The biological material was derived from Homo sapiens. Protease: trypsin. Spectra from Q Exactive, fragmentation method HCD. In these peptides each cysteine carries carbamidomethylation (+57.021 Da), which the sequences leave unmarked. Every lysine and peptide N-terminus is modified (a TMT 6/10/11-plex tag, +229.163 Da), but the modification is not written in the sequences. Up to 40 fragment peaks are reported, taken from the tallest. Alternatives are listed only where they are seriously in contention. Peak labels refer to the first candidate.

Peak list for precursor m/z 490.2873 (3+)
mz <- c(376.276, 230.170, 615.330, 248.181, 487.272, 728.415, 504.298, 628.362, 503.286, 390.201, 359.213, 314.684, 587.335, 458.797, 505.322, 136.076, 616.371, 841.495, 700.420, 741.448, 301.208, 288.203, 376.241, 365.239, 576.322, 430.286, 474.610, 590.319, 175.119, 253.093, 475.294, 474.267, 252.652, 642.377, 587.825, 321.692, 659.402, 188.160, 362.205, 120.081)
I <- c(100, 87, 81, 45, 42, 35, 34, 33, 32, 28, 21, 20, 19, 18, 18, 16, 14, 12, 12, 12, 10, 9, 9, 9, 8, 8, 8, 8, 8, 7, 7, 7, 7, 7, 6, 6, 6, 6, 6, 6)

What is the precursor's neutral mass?
Computed: 1467.840 Da. Method: (m/z − 1.00728) × 3.

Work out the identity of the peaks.
376.276 y1 +K, 628.362 y3 +HD, 314.684 y3++, 741.448 y4 +L, 359.213 b1 +E, 487.272 b2 +Q, 615.330 b3 +Q, 728.415 b4 +L, 841.495 b5 +L, 587.335 a3, 700.420 a4, 253.093 int(HD), 230.170 intact tag

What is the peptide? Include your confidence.
EQQLLHDK
Estimated confidence: confident, 98%
Other contenders: none in contention

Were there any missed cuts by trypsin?
Zero missed sites.

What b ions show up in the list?
b1, b2, b3, b4 and b5.